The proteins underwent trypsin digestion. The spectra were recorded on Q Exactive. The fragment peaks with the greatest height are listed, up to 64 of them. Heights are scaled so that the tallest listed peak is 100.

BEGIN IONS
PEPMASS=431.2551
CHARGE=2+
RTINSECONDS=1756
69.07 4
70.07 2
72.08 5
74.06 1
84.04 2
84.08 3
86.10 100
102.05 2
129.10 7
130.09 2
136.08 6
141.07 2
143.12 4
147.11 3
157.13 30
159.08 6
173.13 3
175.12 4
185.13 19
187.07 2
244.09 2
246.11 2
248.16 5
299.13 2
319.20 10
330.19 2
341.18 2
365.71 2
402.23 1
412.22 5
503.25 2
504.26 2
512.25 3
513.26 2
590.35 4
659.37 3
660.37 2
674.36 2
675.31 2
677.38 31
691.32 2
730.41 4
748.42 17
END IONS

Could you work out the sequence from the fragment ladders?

For the precursor at m/z 431.2551 in charge state 2+, the neutral mass is 860.496 Da.

y series read C-terminus first; origin at water plus a proton (19.018):
y1 147.11: +128.09 = K
y2 248.16: +101.05 = T
y3 319.20: +71.04 = A
y ion 590.35: +271.15 = an unread stretch
y ion 677.38: +87.03 = S
y ion 748.42: +71.04 = A
From the last y ion to the whole peptide (MH+): 113.08 = L/I

Combined: LAS{271.15}ATK. These steps give only the mass of each gap. L stands for leucine or isoleucine, which have the same mass.

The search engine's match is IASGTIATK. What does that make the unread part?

GTI weighs 271.153, for the gap of 271.15.
Its calculated mass is 860.497 Da, and the precursor gives 860.496.

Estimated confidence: 99%
Marked peaks: [(147.11, "y1"), (248.16, "y2"), (319.20, "y3"), (590.35, "y6"), (677.38, "y7"), (748.42, "y8"), (185.13, "b2"), (129.10, "y1-H2O"), (130.09, "y1-NH3"), (659.37, "y7-H2O"), (330.19, "y7-H2O++"), (730.41, "y8-H2O"), (365.71, "y8-H2O++"), (412.22, "b5-H2O"), (157.13, "a2"), (141.07, "internal-AS-H2O"), (159.08, "internal-AS"), (246.11, "internal-SGT"), (74.06, "immonium T"), (84.08, "immonium K-NH3"), (86.10, "immonium L/I")]